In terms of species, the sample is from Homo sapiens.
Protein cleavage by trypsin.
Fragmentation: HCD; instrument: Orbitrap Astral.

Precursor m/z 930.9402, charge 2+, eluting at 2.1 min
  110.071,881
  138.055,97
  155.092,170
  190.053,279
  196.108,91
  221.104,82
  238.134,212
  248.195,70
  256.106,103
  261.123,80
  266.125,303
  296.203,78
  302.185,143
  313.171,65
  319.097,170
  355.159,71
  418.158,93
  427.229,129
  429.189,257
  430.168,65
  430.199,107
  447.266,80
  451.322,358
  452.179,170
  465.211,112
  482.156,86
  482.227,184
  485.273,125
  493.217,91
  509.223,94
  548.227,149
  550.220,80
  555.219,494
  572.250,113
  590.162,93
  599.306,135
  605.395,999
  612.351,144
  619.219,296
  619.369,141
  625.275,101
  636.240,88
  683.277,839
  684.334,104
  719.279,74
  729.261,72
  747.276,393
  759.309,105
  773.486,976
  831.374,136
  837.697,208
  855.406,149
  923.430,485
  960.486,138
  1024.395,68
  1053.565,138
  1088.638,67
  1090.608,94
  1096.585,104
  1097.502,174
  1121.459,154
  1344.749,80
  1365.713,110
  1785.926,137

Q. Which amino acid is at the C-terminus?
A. Residue: lysine (K).

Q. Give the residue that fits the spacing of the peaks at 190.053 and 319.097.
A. The difference is 129.044, which corresponds to glutamate (E), residue mass 129.043.

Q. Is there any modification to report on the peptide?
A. Yes. Modification(s): acetylation on the N-terminus, oxidation on M1 and a TMTpro tag on K13.

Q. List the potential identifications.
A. [+42.0106]-M[+15.9949]EYHQPEDPAPGK[+304.2071] - almost certain, 99%

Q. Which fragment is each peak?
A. imm H = 110.07, b1 = 190.05, b2 = 319.10, QPE internal = 355.16, b3-CH4SO = 418.16, YHQ internal = 429.19, y1 = 451.32, b3 = 482.16, b4-CH4SO = 555.22, y3 = 605.40, b4 = 619.22, b5-CH4SO = 683.28, a5 = 719.28, b5-H2O = 729.26, b5 = 747.28, y5 = 773.49, y8-H2O = 1096.59, b9-CH4SO = 1121.46

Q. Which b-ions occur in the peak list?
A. b1, b2, b3, b4 and b5.

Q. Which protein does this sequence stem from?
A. Ubiquitin carboxyl-terminal hydrolase MINDY-1 (MINDY1, Q8N5J2), residues 1 to 13.

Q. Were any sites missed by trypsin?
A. Missed sites: 0.